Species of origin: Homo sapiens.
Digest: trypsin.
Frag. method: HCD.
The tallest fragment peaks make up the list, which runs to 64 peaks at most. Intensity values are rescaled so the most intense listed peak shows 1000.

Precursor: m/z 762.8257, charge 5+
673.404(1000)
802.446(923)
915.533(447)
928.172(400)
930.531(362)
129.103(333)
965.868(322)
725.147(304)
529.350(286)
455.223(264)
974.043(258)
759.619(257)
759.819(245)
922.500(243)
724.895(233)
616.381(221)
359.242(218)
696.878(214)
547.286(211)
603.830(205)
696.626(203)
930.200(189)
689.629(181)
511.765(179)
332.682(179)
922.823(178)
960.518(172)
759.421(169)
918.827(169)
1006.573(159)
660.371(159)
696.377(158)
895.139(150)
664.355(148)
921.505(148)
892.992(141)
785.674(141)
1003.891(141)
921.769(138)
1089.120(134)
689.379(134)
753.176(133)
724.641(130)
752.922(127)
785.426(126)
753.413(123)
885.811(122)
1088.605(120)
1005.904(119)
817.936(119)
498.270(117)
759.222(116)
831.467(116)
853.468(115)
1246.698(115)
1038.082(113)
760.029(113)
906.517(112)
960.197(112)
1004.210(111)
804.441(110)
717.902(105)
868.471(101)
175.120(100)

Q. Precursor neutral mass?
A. 3809.092 Da [(m/z − 1.00728) × 5].

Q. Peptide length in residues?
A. 36 amino acid residues.

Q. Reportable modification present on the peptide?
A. No reportable modification.

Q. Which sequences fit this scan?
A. KNGGLGHMNIALLSDLTKQISRDYGVLLEGSGLALR
Certainty: 0.99

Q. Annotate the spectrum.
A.
ion	m/z
y1	175.120
b7^2	332.682
y3	359.242
b9^2	455.223
b10^2	511.765
y5	529.350
b11^2	547.286
b12^2	603.830
y6	616.381
b13^2	660.371
b7	664.355
y7	673.404
precursor-H2O^5	759.222
precursor-NH3^5	759.421
precursor-NH3^5 iso1	759.619
precursor-NH3^5 iso2	759.819
y8-NH3	785.426
y8	802.446
b16^2	817.936
y16^2	853.468
b17^2	868.471
b25^3	895.139
y25^3	906.517
y9	915.533
b26^3	928.172
y26^3	930.200
y26^3 iso1	930.531
b27^3	965.868
y18^2	974.043
y28^3	1005.904
y19^2	1038.082
y20^2	1088.605

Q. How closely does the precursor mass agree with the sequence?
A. The calculated m/z is 762.8197, so the error is +7.9 ppm.